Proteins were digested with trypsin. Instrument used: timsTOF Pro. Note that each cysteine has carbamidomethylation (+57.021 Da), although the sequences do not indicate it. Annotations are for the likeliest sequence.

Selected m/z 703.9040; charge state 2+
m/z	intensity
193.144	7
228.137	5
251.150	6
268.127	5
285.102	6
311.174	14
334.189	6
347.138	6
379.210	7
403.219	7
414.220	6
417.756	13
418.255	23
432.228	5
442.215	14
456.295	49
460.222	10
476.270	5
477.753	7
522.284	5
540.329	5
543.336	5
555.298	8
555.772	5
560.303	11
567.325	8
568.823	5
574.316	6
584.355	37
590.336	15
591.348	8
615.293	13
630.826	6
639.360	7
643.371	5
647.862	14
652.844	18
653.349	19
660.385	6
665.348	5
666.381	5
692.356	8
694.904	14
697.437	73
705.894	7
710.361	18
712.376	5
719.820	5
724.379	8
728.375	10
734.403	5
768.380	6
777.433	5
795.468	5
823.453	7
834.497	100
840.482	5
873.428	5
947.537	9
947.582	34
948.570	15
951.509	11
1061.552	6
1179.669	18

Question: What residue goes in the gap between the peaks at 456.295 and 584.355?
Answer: The gap equals 128.060 and corresponds to glutamine (Q), which has a residue mass of 128.059.

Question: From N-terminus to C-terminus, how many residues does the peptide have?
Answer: 12 residues.

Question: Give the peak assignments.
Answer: 456.30 = y4, 584.36 = y5, 697.44 = y6, 834.50 = y7, 417.76 = y7(2+), 947.58 = y8, 1179.67 = y10, 590.34 = y10(2+), 228.14 = b2, 460.22 = b4, 710.36 = b6, 823.45 = b7, 951.51 = b8, 560.30 = b10(2+), 567.33 = y5-NH3, 311.17 = b3-H2O, 442.22 = b4-H2O, 555.30 = b5-H2O, 692.36 = b6-H2O, 403.22 = b7-H2O(2+), 432.23 = a4, 694.90 = precursor-H2O(2+), 251.15 = internal-IH, 347.14 = internal-NTM, 379.21 = internal-HLQ

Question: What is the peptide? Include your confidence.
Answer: LNTMIHLQPAIR
ID confidence: very strong

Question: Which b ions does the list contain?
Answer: b2, b4, b6, b7, b8 and b10.

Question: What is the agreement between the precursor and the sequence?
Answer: Against the calculated m/z of 703.9005, the error is +5.0 ppm.

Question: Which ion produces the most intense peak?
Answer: The peak at m/z 834.497 is the ion y7, which here means the last 7 residues (HLQPAIR), charge 1+.